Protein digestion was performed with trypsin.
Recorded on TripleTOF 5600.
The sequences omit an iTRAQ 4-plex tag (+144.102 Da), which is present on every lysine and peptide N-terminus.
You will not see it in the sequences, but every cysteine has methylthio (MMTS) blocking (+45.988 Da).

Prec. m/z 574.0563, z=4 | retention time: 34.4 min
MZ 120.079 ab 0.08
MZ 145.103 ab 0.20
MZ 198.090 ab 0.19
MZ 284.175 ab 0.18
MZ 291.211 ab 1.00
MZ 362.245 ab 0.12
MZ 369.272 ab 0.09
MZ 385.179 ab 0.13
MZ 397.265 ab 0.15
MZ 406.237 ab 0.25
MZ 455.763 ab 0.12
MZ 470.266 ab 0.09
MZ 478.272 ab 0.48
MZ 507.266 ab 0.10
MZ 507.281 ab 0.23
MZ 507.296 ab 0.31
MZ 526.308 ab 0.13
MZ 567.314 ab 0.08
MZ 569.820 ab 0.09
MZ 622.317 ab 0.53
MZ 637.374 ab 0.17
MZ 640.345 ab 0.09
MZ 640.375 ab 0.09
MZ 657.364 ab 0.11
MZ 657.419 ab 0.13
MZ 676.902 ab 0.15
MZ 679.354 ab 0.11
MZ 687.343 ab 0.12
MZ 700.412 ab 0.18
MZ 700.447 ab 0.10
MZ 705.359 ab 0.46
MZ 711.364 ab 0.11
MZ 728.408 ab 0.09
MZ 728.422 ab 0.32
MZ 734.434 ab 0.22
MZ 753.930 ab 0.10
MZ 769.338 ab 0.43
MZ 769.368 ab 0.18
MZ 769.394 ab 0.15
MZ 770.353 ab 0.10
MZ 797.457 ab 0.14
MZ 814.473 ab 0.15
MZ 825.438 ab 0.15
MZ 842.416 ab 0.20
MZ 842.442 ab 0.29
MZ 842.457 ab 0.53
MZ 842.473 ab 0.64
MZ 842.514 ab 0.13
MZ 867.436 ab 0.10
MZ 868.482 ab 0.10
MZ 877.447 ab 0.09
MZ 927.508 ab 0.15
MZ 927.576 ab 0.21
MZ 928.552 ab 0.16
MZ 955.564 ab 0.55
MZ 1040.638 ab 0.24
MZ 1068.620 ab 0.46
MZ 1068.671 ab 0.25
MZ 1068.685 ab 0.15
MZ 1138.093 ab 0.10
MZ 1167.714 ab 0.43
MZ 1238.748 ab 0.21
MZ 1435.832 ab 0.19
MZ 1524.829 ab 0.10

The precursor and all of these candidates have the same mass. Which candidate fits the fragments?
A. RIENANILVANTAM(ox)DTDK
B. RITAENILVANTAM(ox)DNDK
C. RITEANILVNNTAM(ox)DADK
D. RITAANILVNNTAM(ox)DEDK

A.

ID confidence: 0.99
Identified fragments: 291.211: y1, 385.179: y5²⁺, 397.265: b2-NH3, 406.237: y2, 478.272: b7²⁺, 507.296: y3, 526.308: b3-NH3, 622.317: y4, 640.345: b4-NH3, 676.902: b11²⁺, 728.422: b5, 753.930: b13-H2O²⁺, 769.338: y5, 825.438: b6-NH3, 842.457: b6, 867.436: y15-NH3²⁺, 1040.638: a8, 1068.620: b8, 1167.714: b9, 1238.748: b10, 1435.832: b12-H2O